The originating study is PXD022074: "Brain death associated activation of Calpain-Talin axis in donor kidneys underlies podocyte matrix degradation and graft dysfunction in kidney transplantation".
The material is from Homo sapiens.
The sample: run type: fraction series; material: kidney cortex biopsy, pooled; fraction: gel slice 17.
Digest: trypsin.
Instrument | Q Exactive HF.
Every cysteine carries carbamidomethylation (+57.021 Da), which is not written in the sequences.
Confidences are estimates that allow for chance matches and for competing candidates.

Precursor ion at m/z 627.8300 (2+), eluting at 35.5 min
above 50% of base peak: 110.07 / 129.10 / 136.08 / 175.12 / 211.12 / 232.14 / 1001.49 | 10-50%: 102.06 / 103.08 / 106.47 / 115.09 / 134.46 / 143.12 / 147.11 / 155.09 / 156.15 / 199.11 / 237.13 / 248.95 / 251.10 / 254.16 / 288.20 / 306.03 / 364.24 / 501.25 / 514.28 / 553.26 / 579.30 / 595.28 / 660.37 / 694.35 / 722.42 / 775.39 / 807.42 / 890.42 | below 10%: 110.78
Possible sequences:
1. [Delta:H(2)C(2)]-ARPEDVISEGR | strong, 85%
Modified residues: an acetaldehyde adduct on the N-terminus; Calculated monoisotopic mass: 1253.6364 Da; Explained intensity: 43%; Bond coverage: 8 of 10; Protein: 3-mercaptopyruvate sulfurtransferase (MPST, P25325); Residues: 283-293; Organism: Homo sapiens
Ion assignments: 175.12: y1, 232.14: y2, 660.37: y6, 775.39: y7, 1001.49: y9, 501.25: y9^2+, 579.30: y10^2+, 254.16: b2, 595.28: b5, 694.35: b6, 807.42: b7, 237.13: b2-NH3, 102.06: imm. E